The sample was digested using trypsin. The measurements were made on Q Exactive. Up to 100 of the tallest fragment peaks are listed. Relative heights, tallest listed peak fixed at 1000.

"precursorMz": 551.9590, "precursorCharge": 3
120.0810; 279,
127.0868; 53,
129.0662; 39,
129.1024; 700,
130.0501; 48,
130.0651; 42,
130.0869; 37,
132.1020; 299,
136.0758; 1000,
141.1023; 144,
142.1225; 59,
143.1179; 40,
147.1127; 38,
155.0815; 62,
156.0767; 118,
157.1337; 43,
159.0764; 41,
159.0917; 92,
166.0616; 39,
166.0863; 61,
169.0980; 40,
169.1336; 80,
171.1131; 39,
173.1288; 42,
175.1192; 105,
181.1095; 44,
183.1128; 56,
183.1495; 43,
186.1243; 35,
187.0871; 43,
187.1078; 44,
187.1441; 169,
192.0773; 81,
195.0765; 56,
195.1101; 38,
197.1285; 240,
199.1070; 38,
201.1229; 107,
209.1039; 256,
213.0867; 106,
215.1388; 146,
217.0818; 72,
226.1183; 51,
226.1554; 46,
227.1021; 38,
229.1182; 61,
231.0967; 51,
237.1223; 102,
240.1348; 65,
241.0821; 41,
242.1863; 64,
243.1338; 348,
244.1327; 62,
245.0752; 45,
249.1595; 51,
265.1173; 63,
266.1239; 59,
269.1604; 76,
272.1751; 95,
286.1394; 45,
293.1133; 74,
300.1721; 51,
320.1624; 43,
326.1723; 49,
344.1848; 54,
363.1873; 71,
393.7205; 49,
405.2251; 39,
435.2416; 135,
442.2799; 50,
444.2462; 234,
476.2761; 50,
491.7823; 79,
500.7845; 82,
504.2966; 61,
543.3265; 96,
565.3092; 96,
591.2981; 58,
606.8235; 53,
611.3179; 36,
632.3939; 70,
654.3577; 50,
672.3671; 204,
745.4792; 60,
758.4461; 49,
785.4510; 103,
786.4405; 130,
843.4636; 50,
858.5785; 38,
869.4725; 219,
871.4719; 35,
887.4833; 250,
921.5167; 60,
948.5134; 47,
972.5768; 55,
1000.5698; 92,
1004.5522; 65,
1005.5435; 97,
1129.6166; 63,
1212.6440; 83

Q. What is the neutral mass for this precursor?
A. Evaluating 3 × (m/z − 1.00728) gives 1652.855 Da.

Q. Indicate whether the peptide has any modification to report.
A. No modifications to list.

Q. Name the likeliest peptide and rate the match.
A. AHGPRAPVTIETYEL
Confidence: 99%

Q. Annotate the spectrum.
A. 136.0758 immonium Y, 243.1338 y2-H2O, 132.1020 y1, 209.1039 b2, 887.4833 b9, 444.2462 b9++, 869.4725 b9-H2O, 435.2416 b9-H2O++, 786.4405 b8, 565.3092 b11++, 1000.5698 b10, 1212.6440 b12-H2O, 500.7845 b10++, 491.7823 b10-H2O++, 1129.6166 b11, 266.1239 b3, 972.5768 a10, 344.1848 b7++, 606.8235 b12-H2O++, 393.7205 b8++, 758.4461 a8, 181.1095 a2

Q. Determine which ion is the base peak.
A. The signal at m/z 136.0758 corresponds to immonium Y, namely the immonium ion of tyrosine.

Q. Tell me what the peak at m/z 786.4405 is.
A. The peak at m/z 786.4405 is the ion b8, which here means the first 8 residues (AHGPRAPV), charge 1+.

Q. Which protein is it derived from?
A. Nephrocystin 3-like N-terminal domain-containing protein (CC77DRAFT_972484, A0A177D8A3, Alternaria alternata), residues 2103 to 2117 (not unique: other genes encoding it, 1).

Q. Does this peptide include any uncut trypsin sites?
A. 1, after R5.